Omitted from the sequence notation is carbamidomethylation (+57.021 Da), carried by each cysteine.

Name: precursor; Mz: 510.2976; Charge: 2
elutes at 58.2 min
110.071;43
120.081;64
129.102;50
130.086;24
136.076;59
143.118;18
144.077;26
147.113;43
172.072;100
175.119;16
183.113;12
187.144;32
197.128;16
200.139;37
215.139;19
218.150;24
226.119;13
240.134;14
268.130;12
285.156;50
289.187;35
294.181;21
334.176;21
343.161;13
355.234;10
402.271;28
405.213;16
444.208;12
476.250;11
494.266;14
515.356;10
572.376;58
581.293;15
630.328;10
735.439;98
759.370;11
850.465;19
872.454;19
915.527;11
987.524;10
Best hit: NGIYGIIAAK (near certain, 99%)
Modified residues: none
Bonds covered: 8 of 9
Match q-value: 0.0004
Neutral mass: 1018.581 Da
Order not fixed by the main ion series: N1-G2
Assignments:
110.071;43 ?
120.081;64 ?
129.102;50 y(1)-H2O
130.086;24 y(1)-NH3
136.076;59 immonium Y
143.118;18 ?
144.077;26 a(2)
147.113;43 y(1)
172.072;100 b(2)
175.119;16 ?
183.113;12 ?
187.144;32 ?
197.128;16 ?
200.139;37 y(2)-H2O
215.139;19 ?
218.150;24 y(2)
226.119;13 ?
240.134;14 ?
268.130;12 b(3)-NH3
285.156;50 b(3)
289.187;35 y(3)
294.181;21 ?
334.176;21 GIY internal
343.161;13 ?
355.234;10 GIIA internal
402.271;28 y(4)
405.213;16 ?
444.208;12 ?
476.250;11 ?
494.266;14 ?
515.356;10 y(5)
572.376;58 y(6)
581.293;15 ?
630.328;10 ?
735.439;98 y(7)
759.370;11 ?
850.465;19 ?
872.454;19 ?
915.527;11 ?
987.524;10 ?

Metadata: The proteins underwent trypsin digestion. Recorded with HCD fragmentation (instrument: Orbitrap Exploris 480).